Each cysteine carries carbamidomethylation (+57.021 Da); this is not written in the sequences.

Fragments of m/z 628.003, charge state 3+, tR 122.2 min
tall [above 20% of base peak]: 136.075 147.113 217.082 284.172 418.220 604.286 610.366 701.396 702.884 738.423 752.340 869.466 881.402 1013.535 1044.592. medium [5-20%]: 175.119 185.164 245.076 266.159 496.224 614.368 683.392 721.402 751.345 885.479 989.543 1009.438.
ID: KPQFLSPSQMQNIVHK
Chance of being right: 0.99
Alternative assignments: n/a
Chemical formula: C84H136N24O23S | Matched intensity: 47% | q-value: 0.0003 | Source protein: 2-dehydro-3-deoxyphosphooctonate aldolase 2 (kdsA2, Q88LX0) | Protein positions: 136-151 | Taxon: Pseudomonas putida | Measured neutral mass: 1880.987 Da
Matched peaks: {"147.113": "y1", "266.159": "y2-18", "284.172": "y2", "610.366": "y5", "614.368": "b5", "683.392": "b6-18", "701.396": "b6", "721.402": "y6-17", "738.423": "y6", "869.466": "y7", "885.479": "b8", "1013.535": "b9"}

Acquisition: Taxon: Pseudomonas putida KT2440. Experimental condition: strain: PaW85 (KT2440 isogenic); material: whole cells; genotype: wild type; medium: M9 glucose + casamino acids; time: mid-log phase. The digest was prepared with trypsin. Instrument of acquisition: LTQ Orbitrap XL.